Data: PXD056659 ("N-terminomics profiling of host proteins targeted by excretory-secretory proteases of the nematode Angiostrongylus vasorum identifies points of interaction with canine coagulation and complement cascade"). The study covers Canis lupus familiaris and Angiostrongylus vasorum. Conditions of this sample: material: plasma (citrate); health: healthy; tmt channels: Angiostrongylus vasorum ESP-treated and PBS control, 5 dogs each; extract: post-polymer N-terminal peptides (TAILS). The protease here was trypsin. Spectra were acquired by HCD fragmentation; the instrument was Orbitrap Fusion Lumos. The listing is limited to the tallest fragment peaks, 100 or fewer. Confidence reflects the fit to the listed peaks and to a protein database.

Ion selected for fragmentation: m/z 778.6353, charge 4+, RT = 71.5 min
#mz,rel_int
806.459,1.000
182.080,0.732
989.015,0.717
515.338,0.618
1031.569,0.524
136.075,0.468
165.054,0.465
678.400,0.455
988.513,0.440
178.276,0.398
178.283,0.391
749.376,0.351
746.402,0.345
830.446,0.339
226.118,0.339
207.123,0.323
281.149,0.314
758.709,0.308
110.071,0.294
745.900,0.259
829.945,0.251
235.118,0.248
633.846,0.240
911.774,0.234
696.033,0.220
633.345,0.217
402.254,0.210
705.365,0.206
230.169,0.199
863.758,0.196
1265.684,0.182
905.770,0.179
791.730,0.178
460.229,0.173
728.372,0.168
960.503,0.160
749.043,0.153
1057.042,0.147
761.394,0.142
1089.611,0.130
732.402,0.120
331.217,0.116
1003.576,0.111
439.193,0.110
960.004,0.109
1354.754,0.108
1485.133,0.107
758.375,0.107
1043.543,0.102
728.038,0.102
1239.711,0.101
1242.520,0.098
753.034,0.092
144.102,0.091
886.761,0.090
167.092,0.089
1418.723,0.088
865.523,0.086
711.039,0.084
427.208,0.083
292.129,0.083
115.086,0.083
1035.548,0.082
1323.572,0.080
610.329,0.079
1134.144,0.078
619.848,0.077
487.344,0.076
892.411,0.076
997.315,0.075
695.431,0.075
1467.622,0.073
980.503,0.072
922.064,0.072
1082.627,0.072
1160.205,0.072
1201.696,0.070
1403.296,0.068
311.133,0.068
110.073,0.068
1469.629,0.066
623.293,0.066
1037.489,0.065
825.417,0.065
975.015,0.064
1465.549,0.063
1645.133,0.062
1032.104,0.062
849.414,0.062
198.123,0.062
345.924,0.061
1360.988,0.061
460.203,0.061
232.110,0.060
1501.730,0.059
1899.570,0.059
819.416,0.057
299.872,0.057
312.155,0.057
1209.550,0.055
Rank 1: (tmt)-TAIYQPQPHPQPAPYGHC(cam)VTDSGVVY 99%
Mods: a TMT 6/10/11-plex tag on the N-terminus and carbamidomethylation on C18; Chemical formula: C138[13C]4H208N35[15N]O41S; Monoisotopic mass: 3110.5123 Da; Error: -0.1 ppm; Bond coverage: 15 of 25; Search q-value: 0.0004; Cleavage: one end was not made by the enzyme; Order taken from the database: P6-Q7, P8-H9, P10-Q11, P12-A13, P14-Y15, V19-V24
Interpreted peaks:
110.07  imm(H)
136.08  imm(Y)
182.08  y1
230.17  tag ion
281.15  y2
331.22  b1
402.25  b2
460.23  int(PQPH)
487.34  a3
515.34  b3
623.29  int(PAPYGH)
633.35  b9^2
633.85  b9^2 isotope
678.40  b4
745.90  b11^2
746.40  b11^2 isotope
758.38  b18^3
806.46  b5
829.95  b13^2
830.45  b13^2 isotope
960.00  b15^2
960.50  b15^2 isotope
988.51  b16^2
989.02  b16^2 isotope
1003.58  a7
1031.57  b7
1057.04  b17^2
1265.68  b9